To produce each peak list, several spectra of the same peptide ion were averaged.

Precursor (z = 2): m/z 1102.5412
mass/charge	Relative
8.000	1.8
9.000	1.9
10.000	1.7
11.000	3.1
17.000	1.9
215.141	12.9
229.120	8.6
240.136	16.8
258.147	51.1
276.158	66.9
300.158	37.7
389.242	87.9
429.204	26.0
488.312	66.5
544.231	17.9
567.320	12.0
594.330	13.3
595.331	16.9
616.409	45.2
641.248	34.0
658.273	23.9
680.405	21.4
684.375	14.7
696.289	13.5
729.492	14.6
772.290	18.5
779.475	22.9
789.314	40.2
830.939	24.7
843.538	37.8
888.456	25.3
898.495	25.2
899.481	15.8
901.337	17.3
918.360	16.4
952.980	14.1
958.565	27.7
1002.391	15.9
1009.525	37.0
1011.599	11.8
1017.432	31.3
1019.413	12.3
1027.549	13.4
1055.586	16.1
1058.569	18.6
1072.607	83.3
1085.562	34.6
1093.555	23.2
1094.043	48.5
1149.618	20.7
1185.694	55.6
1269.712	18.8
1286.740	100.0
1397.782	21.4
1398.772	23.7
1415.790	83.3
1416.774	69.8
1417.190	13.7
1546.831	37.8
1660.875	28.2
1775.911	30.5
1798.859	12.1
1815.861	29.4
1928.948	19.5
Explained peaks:
215.14	int(TL)
229.12	int(DL)
258.15	y2-H2O
276.16	y2
300.16	b3
389.24	y3
429.20	b4
488.31	y4
544.23	b5
616.41	y5
641.25	b6-NH3
658.27	b6
729.49	y6
772.29	b7-NH3
789.31	b7
830.94	y14++
843.54	y7
888.46	y15++
901.34	b8-NH3
918.36	b8
952.98	y16++
958.57	y8
1002.39	b9-NH3
1009.53	y17++
1019.41	b9
1055.59	y9-NH3
1072.61	y9
1093.56	precursor-H2O++
1094.04	precursor-NH3++
1185.69	y10
1269.71	y11-NH3
1286.74	y11
1397.78	y12-H2O
1398.77	y12-NH3
1415.79	y12
1416.77	y12 M+1
1546.83	y13
1660.88	y14
1775.91	y15
1815.86	b16
1928.95	b17
Ranking:
#1 ADLEDNMETLNDNLKVIEK (prob. 99%)
Modified residues: none | Molecular formula: C92H154N24O36S | Calculated monoisotopic mass: 2203.0678 Da | Bonds covered: 16 of 18 | Order not shown by the fragments: A1-D2, E18-K19

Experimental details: Source species: Escherichia coli. Fragmentation: HCD.